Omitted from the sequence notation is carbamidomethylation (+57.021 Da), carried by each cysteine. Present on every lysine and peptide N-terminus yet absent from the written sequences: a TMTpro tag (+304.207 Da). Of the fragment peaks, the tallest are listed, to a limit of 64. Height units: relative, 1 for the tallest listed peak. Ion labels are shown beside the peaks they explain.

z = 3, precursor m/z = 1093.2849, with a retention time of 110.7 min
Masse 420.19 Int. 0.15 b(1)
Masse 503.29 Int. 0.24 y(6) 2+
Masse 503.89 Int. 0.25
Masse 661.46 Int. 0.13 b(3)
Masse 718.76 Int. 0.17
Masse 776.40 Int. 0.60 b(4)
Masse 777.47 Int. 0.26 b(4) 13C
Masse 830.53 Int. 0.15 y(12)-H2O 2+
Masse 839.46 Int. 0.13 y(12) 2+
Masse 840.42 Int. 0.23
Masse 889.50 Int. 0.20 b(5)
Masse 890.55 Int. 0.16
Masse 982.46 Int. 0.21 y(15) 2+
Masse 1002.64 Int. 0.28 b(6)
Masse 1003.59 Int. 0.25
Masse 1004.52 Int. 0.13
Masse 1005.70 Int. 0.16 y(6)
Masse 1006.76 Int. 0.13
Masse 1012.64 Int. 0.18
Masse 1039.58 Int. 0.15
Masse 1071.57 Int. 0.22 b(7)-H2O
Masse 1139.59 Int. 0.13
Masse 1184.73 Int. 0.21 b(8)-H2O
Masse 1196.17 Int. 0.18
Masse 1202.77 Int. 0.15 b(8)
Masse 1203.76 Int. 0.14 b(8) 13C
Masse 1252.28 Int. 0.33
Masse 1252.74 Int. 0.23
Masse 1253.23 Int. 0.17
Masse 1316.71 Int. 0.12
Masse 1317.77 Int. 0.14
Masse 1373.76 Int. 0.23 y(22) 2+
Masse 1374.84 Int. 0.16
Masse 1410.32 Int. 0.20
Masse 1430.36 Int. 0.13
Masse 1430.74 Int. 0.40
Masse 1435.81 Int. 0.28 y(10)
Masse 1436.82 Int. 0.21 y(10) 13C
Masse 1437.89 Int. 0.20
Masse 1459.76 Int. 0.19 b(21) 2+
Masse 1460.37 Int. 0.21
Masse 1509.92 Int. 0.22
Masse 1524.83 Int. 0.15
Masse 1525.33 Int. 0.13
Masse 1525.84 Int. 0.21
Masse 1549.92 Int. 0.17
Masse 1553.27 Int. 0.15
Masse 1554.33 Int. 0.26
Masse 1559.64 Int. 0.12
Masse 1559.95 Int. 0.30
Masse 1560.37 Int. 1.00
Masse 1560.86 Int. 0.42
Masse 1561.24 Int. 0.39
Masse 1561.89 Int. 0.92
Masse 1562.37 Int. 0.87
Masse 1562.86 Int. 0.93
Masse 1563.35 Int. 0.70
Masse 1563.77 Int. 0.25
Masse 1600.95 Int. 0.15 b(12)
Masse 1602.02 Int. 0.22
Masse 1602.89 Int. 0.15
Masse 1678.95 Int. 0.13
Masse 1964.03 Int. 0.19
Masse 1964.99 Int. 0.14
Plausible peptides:
* DLQDIISILGIDELGEEDKLVVSR (near certain)
Mods: only the fixed ones | Formula: C132[13C]14H247N31[15N]4O48 | Monoisotopic mass: 3276.8314 Da | Intensity explained: 26% | Backbone bonds with an ion: 12 of 23 | Measured neutral mass: 3276.833 Da

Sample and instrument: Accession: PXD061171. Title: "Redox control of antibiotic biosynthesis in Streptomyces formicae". Species of origin: Streptomyces formicae. Sample details: material: whole-cell biomass; medium: SFM agar; time: 5 days growth. The digestion used trypsin. Mass spectrometer: Orbitrap Eclipse. Fragmentation method: CID. Fragment tolerance: 0.5 m/z.